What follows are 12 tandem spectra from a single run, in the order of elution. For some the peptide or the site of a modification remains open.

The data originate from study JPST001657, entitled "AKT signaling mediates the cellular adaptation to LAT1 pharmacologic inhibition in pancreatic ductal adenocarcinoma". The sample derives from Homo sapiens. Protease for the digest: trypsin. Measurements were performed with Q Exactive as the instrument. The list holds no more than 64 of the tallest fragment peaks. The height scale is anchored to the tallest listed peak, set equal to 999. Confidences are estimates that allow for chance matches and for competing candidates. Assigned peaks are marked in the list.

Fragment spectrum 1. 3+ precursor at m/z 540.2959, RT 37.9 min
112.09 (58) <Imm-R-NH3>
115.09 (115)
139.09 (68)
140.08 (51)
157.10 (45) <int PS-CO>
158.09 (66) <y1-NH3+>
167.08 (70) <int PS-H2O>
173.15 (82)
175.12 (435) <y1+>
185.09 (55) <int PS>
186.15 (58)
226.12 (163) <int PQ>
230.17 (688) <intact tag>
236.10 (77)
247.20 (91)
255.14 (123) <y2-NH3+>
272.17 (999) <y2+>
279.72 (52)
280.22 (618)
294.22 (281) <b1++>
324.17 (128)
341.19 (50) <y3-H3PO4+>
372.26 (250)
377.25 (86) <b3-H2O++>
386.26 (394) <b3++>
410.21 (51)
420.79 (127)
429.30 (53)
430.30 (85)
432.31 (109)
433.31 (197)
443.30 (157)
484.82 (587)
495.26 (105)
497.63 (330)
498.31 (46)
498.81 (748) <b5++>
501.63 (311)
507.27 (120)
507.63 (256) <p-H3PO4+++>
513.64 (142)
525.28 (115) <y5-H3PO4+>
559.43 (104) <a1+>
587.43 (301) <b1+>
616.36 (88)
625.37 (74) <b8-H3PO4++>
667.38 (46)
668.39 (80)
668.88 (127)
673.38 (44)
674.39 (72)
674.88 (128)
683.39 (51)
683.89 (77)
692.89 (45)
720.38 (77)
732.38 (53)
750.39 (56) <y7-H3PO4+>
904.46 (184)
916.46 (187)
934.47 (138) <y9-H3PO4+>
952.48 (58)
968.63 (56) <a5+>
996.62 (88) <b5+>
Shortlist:
  [TMT6plex]-K[TMT6plex]PSPQPSS[Phospho]PR [98%]
PTMs: a TMT 6/10/11-plex tag on the N-terminus, a TMT 6/10/11-plex tag on K1 and phosphorylation on S8
Cleavages seen: 5 of 9
From protein: Cyclin-K (CCNK, O75909)
Location: 322-331
Taxon: Homo sapiens

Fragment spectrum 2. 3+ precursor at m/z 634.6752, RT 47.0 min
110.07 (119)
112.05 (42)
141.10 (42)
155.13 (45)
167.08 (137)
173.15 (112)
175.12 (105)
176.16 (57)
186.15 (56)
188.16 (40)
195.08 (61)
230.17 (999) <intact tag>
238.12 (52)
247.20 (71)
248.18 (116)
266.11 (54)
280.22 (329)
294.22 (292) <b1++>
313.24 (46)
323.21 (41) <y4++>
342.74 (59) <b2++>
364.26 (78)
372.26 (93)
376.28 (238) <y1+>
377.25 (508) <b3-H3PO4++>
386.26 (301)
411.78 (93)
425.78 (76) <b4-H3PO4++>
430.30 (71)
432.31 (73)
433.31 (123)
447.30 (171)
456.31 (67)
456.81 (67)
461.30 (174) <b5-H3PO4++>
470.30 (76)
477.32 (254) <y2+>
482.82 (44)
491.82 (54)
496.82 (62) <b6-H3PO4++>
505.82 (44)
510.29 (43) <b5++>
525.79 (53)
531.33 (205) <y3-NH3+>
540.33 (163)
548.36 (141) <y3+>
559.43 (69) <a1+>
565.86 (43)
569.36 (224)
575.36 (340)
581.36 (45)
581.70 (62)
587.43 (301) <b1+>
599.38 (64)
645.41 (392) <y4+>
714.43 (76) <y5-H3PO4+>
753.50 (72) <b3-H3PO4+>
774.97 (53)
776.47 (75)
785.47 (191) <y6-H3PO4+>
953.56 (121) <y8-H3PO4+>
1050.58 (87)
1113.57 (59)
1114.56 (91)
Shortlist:
  [TMT6plex]-K[TMT6plex]PS[Phospho]PAAS[Phospho]PATK[TMT6plex] [99%]
PTMs: a TMT 6/10/11-plex tag on the N-terminus, a TMT 6/10/11-plex tag on K1, phosphorylation on S3, phosphorylation on S7 and a TMT 6/10/11-plex tag on K11
Cleavages seen: 7 of 10
From protein: MICAL-like protein 1 (MICALL1, Q8N3F8)
Location: 638-648
Taxon: Homo sapiens

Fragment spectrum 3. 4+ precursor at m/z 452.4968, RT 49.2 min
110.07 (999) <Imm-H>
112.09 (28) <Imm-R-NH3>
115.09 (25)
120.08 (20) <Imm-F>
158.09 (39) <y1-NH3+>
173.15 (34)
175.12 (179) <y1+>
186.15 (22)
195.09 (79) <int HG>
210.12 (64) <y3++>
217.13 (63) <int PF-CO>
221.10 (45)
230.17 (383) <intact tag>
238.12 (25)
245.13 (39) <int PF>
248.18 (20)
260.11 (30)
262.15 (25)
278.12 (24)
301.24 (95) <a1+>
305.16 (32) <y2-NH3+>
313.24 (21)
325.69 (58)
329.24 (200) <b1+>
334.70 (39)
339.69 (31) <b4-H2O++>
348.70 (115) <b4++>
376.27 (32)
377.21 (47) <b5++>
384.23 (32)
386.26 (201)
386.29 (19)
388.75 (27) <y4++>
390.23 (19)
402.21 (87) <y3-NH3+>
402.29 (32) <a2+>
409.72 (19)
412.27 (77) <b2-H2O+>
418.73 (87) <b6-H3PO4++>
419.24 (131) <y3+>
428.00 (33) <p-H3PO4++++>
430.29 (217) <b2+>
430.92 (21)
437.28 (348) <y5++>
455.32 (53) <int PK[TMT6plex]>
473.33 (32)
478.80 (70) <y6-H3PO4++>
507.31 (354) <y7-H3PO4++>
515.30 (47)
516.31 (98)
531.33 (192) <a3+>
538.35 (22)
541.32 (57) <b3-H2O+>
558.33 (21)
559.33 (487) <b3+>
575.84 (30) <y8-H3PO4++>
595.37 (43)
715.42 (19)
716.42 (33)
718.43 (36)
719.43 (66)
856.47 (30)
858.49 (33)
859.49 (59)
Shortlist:
  [TMT6plex]-VTEHGT[Phospho]PK[TMT6plex]PFR [99%]
PTMs: a TMT 6/10/11-plex tag on the N-terminus, phosphorylation on T6 and a TMT 6/10/11-plex tag on K8
Cleavages seen: 9 of 10
From protein: Rho guanine nucleotide exchange factor 12 (ARHGEF12, Q9NZN5)
Location: 731-741
Taxon: Homo sapiens

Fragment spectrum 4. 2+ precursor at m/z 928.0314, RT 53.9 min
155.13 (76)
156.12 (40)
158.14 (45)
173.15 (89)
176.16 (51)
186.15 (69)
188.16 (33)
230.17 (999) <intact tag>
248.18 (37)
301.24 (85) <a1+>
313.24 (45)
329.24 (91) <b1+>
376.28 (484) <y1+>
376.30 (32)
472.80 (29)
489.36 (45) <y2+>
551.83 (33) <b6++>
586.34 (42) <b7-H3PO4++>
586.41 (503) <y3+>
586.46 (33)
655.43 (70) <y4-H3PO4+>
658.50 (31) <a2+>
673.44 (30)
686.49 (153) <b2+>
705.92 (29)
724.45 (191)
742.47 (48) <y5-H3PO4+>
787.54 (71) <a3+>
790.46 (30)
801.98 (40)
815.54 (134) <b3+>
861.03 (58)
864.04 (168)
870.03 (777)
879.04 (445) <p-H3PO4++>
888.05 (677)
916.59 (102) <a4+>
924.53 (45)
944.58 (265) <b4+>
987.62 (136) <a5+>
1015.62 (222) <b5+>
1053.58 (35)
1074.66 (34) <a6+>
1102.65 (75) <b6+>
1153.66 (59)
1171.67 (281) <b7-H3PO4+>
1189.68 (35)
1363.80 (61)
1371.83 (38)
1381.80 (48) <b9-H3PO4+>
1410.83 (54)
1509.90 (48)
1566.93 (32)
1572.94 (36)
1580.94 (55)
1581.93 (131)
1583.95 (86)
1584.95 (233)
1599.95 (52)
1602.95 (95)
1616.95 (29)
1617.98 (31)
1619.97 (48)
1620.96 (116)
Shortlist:
  [TMT6plex]-VK[TMT6plex]EEASS[Phospho]PLK[TMT6plex] [98%]
PTMs: a TMT 6/10/11-plex tag on the N-terminus, a TMT 6/10/11-plex tag on K2, phosphorylation on S7 and a TMT 6/10/11-plex tag on K10
Cleavages seen: 9 of 9
From protein: Arginine-glutamic acid dipeptide repeats protein (RERE, Q9P2R6)
Location: 636-645
Taxon: Homo sapiens

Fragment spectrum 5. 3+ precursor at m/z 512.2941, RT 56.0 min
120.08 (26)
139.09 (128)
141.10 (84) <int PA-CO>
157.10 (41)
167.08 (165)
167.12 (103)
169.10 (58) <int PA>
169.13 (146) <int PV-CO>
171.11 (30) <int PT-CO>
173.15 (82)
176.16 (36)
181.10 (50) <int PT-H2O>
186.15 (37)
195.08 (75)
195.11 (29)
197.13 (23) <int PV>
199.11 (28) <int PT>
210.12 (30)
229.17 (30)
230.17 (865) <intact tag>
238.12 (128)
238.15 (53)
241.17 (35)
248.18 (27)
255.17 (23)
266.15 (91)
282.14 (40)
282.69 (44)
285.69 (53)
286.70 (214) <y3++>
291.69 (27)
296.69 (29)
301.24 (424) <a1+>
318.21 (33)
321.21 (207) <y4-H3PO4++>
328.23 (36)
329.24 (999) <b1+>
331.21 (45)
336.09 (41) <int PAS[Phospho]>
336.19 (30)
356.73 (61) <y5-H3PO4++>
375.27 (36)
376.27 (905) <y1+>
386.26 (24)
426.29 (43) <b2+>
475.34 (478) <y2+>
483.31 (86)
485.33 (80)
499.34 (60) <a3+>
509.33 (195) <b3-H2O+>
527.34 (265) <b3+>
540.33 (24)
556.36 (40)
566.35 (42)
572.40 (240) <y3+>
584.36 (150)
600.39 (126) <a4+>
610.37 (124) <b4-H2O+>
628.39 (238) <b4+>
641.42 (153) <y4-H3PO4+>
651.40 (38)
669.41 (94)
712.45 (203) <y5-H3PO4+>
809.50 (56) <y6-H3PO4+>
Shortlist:
  [TMT6plex]-VPTTPAS[Phospho]PVK[TMT6plex] [99%]
PTMs: a TMT 6/10/11-plex tag on the N-terminus, phosphorylation on S7 and a TMT 6/10/11-plex tag on K10
Cleavages seen: 7 of 9
From protein: Protein Jade-1 (JADE1, Q6IE81)
Location: 737-746
Taxon: Homo sapiens

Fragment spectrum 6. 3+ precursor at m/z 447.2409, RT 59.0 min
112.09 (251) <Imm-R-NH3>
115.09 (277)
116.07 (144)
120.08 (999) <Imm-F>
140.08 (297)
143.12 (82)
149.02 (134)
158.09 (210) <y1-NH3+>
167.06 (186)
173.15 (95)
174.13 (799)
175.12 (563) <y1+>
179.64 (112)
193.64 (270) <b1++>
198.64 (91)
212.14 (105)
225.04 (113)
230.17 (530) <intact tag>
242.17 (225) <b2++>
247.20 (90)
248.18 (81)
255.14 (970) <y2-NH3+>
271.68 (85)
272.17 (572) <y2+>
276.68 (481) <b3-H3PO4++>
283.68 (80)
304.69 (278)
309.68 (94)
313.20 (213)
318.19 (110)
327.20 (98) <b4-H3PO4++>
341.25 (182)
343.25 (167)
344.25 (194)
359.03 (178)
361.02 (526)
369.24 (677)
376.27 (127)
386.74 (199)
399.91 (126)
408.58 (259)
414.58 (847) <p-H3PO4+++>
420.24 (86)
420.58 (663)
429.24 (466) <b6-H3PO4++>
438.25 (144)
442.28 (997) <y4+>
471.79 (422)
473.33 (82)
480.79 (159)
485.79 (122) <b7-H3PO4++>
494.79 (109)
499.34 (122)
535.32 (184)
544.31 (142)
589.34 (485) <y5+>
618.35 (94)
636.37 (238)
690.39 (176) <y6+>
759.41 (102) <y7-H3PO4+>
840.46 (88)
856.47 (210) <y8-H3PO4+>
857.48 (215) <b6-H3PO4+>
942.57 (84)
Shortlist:
  [TMT6plex]-RPS[Phospho]TFGIPR [99%]
PTMs: a TMT 6/10/11-plex tag on the N-terminus and phosphorylation on S3
Cleavages seen: 7 of 8
From protein: General transcription factor II-I (GTF2I, P78347)
Location: 782-790
Taxon: Homo sapiens

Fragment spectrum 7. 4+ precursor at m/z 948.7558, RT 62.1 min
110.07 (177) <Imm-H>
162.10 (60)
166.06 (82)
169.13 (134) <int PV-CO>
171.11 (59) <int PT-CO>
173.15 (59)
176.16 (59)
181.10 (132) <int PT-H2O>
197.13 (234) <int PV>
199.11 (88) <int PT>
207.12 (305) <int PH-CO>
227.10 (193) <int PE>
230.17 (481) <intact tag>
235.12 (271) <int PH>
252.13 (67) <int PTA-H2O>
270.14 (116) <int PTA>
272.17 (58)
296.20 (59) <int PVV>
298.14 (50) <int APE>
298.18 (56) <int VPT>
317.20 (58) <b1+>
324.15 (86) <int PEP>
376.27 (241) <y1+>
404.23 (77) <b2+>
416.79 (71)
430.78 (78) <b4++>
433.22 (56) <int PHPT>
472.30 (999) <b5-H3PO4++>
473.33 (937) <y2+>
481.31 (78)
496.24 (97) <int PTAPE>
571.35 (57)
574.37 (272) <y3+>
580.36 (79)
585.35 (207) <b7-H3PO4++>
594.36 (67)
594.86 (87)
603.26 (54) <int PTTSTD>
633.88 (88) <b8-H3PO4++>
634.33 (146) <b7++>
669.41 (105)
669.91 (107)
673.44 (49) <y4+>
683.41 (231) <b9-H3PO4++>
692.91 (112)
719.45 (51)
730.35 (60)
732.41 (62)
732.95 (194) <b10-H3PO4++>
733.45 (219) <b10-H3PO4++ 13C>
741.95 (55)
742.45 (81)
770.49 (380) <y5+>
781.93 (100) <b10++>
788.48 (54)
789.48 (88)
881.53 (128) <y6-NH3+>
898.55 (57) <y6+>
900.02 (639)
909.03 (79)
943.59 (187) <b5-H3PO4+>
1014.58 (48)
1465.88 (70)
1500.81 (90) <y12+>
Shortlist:
  [TMT6plex]-SSVK[TMT6plex]T[Phospho]PEPVVPTAPEPHPTTSTDQPVTPK[TMT6plex] [99%]
PTMs: a TMT 6/10/11-plex tag on the N-terminus, a TMT 6/10/11-plex tag on K4, phosphorylation on T5 and a TMT 6/10/11-plex tag on K29
Cleavages seen: 12 of 28
From protein: Mediator of DNA damage checkpoint protein 1 (MDC1, Q14676)
Location: 1604-1632
Taxon: Homo sapiens

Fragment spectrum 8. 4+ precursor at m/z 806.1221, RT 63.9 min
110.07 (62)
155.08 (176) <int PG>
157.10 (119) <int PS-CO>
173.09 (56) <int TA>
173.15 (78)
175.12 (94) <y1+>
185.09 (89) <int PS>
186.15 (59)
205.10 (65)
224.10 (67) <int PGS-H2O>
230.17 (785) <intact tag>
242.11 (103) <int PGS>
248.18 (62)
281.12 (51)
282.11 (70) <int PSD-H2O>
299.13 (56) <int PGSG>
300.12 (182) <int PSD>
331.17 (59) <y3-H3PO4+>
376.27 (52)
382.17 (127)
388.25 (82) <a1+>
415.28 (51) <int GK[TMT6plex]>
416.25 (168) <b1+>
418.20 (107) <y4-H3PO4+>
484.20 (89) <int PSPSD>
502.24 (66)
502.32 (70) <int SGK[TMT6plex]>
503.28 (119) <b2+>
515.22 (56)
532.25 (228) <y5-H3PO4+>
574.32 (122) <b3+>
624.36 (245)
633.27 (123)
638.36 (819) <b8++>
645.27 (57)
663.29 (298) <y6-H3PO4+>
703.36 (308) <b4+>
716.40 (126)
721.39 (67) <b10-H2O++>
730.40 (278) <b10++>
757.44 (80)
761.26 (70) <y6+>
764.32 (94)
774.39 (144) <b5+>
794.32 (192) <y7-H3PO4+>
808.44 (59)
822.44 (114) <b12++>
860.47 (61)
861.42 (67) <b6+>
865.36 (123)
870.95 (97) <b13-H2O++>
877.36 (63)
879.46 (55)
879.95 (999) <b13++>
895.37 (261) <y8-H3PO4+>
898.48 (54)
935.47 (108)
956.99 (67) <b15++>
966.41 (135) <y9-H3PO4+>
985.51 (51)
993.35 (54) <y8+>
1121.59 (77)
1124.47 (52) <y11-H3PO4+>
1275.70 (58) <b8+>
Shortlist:
  [TMT6plex]-WSAEASGK[TMT6plex]PSPSDPGSGTATMMNSS[Phospho]SR [45%]
  [TMT6plex]-WSAEASGK[TMT6plex]PSPSDPGSGTATMMNSSS[Phospho]R [45%]
  [TMT6plex]-WSAEASGK[TMT6plex]PSPSDPGSGTATMMNS[Phospho]SSR [10%]
The fragments leave the site open.
From protein: Transport and Golgi organization protein 1 homolog (MIA3, Q5JRA6)
Location: 1716-1742
Taxon: Homo sapiens

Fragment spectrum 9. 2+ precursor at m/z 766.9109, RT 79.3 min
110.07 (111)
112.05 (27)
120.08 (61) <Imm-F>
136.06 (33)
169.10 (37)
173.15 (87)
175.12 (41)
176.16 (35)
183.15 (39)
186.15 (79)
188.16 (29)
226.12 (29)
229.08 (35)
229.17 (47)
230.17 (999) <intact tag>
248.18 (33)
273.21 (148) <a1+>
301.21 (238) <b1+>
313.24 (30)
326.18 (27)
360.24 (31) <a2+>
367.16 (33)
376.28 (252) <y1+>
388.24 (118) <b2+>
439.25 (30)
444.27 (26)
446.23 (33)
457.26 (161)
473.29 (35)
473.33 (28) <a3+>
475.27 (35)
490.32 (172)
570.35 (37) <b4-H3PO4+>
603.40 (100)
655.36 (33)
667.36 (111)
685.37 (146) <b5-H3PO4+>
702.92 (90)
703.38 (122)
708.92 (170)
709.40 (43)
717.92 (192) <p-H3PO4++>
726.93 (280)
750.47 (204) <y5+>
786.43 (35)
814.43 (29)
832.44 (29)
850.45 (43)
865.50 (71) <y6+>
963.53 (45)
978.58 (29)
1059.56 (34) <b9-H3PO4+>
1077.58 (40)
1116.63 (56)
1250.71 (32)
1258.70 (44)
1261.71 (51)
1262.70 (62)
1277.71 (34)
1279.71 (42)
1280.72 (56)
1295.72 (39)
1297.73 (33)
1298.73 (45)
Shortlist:
  [TMT6plex]-ASLS[Phospho]DIGFGK[TMT6plex] [90%]
  [TMT6plex]-ASS[Phospho]LDIGFGK[TMT6plex] [5%]
The order of two neighbouring residues is in doubt.
PTMs: a TMT 6/10/11-plex tag on the N-terminus, phosphorylation on S4 and a TMT 6/10/11-plex tag on K10
Cleavages seen: 5 of 9
From protein: Cyclin-dependent kinase 18 (CDK18, Q07002)
Location: 131-140
Taxon: Homo sapiens

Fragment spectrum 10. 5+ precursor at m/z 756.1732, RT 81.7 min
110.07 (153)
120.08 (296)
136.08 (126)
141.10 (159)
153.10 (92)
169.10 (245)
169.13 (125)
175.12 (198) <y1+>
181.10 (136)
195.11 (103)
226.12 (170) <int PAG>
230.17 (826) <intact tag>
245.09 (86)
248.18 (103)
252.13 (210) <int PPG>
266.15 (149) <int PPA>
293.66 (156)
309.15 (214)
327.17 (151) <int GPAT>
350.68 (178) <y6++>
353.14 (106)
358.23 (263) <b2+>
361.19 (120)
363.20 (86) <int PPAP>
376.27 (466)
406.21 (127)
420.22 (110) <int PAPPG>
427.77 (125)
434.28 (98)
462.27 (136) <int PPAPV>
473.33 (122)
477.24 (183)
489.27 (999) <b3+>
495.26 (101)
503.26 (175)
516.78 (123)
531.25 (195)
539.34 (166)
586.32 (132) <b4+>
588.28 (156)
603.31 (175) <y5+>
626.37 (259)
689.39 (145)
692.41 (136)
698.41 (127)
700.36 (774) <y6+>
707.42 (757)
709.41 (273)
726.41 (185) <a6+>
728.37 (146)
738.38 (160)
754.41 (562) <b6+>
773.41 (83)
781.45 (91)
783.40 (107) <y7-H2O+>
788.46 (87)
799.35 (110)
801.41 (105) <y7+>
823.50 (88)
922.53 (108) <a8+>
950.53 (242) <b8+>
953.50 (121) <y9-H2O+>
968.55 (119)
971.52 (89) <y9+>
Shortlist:
  [TMT6plex]-GAMPPAPVPAGT[Phospho]PAPPGPATMM[Oxidation]PDGTLGLTPPTTER [35%]
  [TMT6plex]-GAMPPAPVPAGT[Phospho]PAPPGPATM[Oxidation]MPDGTLGLTPPTTER [35%]
  [TMT6plex]-GAMPPAPVPAGTPAPPGPATMM[Oxidation]PDGT[Phospho]LGLTPPTTER [10%]
  [TMT6plex]-GAMPPAPVPAGTPAPPGPATMM[Oxidation]PDGTLGLT[Phospho]PPTTER [5%]
The fragments leave the site open.
From protein: Non-POU domain-containing octamer-binding protein (NONO, Q15233)
Location: 399-434
Taxon: Homo sapiens

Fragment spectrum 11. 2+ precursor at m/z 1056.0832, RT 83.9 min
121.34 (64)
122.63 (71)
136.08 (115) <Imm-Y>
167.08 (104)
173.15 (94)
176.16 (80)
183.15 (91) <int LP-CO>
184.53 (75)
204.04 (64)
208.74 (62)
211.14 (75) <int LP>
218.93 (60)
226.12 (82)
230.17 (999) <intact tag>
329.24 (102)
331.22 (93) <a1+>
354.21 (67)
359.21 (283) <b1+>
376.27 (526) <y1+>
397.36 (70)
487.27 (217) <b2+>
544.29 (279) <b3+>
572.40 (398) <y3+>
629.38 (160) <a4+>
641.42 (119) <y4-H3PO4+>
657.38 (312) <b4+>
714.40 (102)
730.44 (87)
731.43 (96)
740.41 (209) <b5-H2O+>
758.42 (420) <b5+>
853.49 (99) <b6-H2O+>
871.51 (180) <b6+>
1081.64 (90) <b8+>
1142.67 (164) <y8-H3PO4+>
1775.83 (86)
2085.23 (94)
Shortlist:
  [TMT6plex]-EQGLTLPLYQS[Phospho]PVK[TMT6plex] [99%]
PTMs: a TMT 6/10/11-plex tag on the N-terminus, phosphorylation on S11 and a TMT 6/10/11-plex tag on K14
Cleavages seen: 9 of 13
From protein: Breast cancer type 2 susceptibility protein (BRCA2, P51587)
Location: 83-96
Taxon: Homo sapiens

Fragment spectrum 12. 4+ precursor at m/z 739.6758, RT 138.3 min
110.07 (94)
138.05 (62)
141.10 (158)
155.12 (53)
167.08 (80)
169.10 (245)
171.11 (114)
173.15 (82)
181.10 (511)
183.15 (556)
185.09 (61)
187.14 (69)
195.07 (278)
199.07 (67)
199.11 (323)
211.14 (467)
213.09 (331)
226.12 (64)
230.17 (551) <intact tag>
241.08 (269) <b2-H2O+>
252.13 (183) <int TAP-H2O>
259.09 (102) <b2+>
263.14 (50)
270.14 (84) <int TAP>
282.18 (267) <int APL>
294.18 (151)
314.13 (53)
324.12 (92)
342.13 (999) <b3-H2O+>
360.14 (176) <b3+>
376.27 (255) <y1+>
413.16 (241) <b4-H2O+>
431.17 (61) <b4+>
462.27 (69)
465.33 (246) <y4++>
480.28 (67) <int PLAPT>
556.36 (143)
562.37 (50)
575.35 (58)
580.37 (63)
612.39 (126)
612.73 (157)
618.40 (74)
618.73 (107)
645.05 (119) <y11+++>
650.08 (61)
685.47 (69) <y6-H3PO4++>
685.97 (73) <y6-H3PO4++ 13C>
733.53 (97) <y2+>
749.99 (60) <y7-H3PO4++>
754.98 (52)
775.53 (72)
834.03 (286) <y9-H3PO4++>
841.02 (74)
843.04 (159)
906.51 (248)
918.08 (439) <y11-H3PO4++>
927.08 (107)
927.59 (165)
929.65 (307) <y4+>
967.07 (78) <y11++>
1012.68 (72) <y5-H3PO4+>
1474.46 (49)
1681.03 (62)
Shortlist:
  [Acetyl]-SETAPLAPTIPAPAEK[TMT6plex]T[Phospho]PVK[TMT6plex]K[TMT6plex] [99%]
PTMs: acetylation on the N-terminus, a TMT 6/10/11-plex tag on K16, phosphorylation on T17, a TMT 6/10/11-plex tag on K20 and a TMT 6/10/11-plex tag on K21
Cleavages seen: 7 of 20
From protein: Histone H1.3 (H1-3, P16402)
Location: 2-22
Taxon: Homo sapiens